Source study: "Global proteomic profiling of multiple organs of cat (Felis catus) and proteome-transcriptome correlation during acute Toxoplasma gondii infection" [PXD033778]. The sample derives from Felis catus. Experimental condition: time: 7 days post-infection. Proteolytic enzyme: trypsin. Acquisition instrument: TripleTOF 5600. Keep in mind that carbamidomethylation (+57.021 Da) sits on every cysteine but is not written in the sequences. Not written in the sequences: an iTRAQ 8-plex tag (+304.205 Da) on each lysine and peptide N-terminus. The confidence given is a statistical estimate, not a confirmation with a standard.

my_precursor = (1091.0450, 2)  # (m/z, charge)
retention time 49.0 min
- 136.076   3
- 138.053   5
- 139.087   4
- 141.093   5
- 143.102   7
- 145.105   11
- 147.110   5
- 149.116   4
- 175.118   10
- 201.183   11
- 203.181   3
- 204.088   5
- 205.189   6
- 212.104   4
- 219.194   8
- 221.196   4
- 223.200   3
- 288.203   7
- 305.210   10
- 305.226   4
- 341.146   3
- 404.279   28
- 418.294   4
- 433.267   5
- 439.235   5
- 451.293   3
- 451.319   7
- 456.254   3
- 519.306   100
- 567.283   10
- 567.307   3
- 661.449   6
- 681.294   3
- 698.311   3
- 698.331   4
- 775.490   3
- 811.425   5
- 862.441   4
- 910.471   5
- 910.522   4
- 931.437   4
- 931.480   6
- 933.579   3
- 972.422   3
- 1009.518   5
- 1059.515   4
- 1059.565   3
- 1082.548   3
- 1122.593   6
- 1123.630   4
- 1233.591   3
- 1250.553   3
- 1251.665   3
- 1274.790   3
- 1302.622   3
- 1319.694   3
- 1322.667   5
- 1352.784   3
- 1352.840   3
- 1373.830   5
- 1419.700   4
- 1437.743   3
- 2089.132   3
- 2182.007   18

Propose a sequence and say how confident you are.
VDPENAEFITALCELR
Probability: 0.90

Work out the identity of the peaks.
y1 175.118
y2 288.203
cleaved tag 305.210
int PEN 341.146
b1 404.279
b2 519.306
y7 862.441
b7 1059.515
precursor-NH3 2+ 1082.548
y9 1122.593
b9 1319.694
y11 1322.667
y12-NH3 1419.700

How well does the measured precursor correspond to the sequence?
Against the calculated m/z of 1091.0618, the error is -15.4 ppm.

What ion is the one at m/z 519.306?
Ion b2 is the peak at m/z 519.306: the first 2 residues (VD), charge 1+.